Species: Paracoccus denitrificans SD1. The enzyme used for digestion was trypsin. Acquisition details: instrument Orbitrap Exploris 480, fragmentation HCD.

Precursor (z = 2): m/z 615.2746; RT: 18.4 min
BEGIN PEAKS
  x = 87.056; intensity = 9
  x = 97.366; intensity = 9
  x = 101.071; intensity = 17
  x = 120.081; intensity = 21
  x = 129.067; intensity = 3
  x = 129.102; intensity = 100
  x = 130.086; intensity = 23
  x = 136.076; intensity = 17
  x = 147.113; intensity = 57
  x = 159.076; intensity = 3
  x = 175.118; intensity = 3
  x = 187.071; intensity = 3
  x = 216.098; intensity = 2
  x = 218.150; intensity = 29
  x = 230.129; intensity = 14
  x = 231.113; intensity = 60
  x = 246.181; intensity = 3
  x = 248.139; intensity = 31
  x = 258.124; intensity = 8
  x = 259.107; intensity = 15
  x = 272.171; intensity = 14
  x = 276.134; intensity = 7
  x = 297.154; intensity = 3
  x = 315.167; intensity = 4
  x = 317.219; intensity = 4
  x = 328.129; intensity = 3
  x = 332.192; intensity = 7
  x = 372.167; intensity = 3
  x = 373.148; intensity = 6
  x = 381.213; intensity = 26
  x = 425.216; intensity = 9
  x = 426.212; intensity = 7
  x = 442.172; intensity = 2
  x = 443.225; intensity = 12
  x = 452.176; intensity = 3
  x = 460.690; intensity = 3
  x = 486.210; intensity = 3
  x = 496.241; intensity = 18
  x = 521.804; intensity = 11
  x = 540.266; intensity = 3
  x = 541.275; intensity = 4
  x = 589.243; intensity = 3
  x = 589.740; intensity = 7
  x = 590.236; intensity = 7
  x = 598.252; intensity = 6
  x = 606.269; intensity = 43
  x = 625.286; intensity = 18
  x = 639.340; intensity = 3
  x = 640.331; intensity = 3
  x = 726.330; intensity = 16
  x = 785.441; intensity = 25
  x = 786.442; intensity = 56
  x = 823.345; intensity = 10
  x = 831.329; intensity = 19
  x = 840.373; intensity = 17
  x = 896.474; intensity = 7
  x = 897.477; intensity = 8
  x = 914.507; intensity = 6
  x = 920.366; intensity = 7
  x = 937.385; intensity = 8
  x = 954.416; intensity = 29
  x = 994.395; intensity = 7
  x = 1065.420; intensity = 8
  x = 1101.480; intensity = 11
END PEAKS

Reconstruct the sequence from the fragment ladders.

A precursor at m/z 615.2746 with charge 2+ means a neutral mass of 1228.535 Da.

Beginning at water plus a proton (19.018), read the y ions from the C-terminus:
y1 147.113: +128.095 = K
y2 218.150: +71.037 = A
y3 381.213: +163.063 = Y
y4 496.241: +115.028 = D
y5 625.286: +129.045 = E
y6 726.330: +101.044 = T
y7 840.373: +114.043 = N
y8 954.416: +114.043 = N
y9 1101.480: +147.064 = F
Subtract the last y ion from the whole peptide (MH+): 128.06 = Q

The sequence assigned to this spectrum is QFNNTEDYAK, and its computed mass is 1228.536 Da.

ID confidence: 99%
Assigned peaks: 147.11 (y1), 218.15 (y2), 381.21 (y3), 496.24 (y4), 625.29 (y5), 726.33 (y6), 840.37 (y7), 954.42 (y8), 1101.48 (y9), 276.13 (b2), 129.10 (y1-H2O), 130.09 (y1-NH3), 823.35 (y7-NH3), 937.39 (y8-NH3), 258.12 (b2-H2O), 259.11 (b2-NH3), 372.17 (b3-H2O), 373.15 (b3-NH3), 486.21 (b4-H2O), 831.33 (b7-H2O), 994.40 (b8-H2O), 1065.42 (b9-H2O), 101.07 (a1), 248.14 (a2), 606.27 (prec-H2O²⁺), 216.10 (internal NT), 87.06 (imm N), 120.08 (imm F), 136.08 (imm Y)
Likely interfering peptide: GEKQPEELAVK (2+, m/z 614.33): 187.07 (b2), 246.18 (y2), 315.17 (b3), 317.22 (y3), 443.23 (b4), 785.44 (y7)